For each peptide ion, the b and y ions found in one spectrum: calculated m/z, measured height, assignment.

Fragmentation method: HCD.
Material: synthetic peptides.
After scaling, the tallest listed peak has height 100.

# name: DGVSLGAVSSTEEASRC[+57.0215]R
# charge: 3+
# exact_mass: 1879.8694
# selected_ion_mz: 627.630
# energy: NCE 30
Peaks
173.0557:5 [b2]
175.1190:2 [y1]
272.1241:8 [b3]
359.1561:6 [b4]
548.2460:3 [y9++]
591.7620:9 [y10++]
641.2962:13 [y11++]
676.8148:11 [y12++]
705.3255:100 [y13++]
761.8676:28 [y14++]
778.3624:2 [y6]
805.3835:100 [y15++]
854.9178:2 [y16++]

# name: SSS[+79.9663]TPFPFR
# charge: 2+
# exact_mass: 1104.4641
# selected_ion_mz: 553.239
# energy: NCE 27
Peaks
175.0713:16 [b2]
175.1190:4 [y1]
322.1874:2 [y2]
332.1843:36 [y5++]
342.0697:3 [b3]
382.7081:4 [y6++]
419.2401:34 [y3]
566.3085:19 [y4]
663.3613:100 [y5]
764.4090:13 [y6]
931.4073:6 [y7]

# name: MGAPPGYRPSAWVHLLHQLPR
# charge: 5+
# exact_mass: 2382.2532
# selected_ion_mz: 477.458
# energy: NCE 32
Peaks
175.1190:4 [y1]
189.0692:19 [b2]
260.1064:6 [b3]
272.1717:11 [y2]
325.6903:13 [y5++]
338.5383:2 [y8+++]
382.2323:3 [y6++]
385.2558:7 [y3]
438.7743:5 [y7++]
507.3038:15 [y8++]
513.3143:16 [y4]
556.8380:1 [y9++]
625.0163:1 [y15+++]
644.0234:15 [y16+++]
649.8777:1 [y10++]
650.3733:28 [y5]
676.3744:100 [y17+++]
708.7253:18 [y18+++]
763.4573:24 [y6]
777.4386:2 [y13++]
876.5414:11 [y7]
1013.6003:4 [y8]
1014.0579:2 [y17++]

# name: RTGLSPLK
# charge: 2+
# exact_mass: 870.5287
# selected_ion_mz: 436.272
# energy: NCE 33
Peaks
147.1128:36 [y1]
258.1505:4 [b5++]
260.1969:5 [y2]
306.6768:3 [b6++]
357.2496:11 [y3]
428.2616:12 [b4]
444.2816:2 [y4]
515.2936:100 [b5]
612.3464:4 [b6]
614.3872:1 [y6]
715.4349:1 [y7]
725.4304:32 [b7]